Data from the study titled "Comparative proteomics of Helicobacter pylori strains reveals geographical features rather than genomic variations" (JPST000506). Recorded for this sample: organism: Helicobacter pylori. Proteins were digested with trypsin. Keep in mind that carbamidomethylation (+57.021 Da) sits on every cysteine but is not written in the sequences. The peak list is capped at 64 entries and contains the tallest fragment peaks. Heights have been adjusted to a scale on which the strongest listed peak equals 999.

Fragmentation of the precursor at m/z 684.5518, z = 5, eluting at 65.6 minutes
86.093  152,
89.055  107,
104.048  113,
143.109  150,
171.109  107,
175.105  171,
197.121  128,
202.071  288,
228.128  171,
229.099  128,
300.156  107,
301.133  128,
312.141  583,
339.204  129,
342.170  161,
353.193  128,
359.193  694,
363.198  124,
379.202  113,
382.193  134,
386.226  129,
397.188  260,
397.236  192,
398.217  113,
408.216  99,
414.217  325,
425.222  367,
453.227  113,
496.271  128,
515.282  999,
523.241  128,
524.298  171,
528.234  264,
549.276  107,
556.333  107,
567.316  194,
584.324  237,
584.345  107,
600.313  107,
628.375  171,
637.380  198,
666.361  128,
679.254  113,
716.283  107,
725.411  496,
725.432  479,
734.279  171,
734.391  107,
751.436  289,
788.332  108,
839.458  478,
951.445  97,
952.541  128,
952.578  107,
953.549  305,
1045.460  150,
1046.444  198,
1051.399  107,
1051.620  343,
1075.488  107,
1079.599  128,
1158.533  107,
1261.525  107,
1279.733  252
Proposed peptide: GIVSNIVPVADMPYTADGEPIDIVLNPLGVPSR
Probability: 90%
Modified residues: none
Chemical formula: C153H248N38O48S
Calculated monoisotopic mass: 3417.7854 Da
Precursor mass error: -18.3 ppm
Cleavages seen: 10 of 32
Protein match: Multifunctional fusion protein (rpoB, A0A387K270)
Position in protein: 1102-1134
Taxon: Helicobacter pylori
Matched peaks:
- 359.193: y3 +PSR
- 515.282: y5 +GV
- 628.375: y6 +L
- 725.432: y7 +P
- 839.458: y8 +N
- 952.541: y9 +L
- 1051.620: y10 +V
- 1279.733: y12 +DI
- 171.109: b2 +GI
- 584.345: b6
- 342.170: y3-17
- 339.204: b4-18
- 453.227: b5-18
- 567.316: b6-17
- 666.361: b7-17
- 556.333: a6
- 86.093: imm. L/I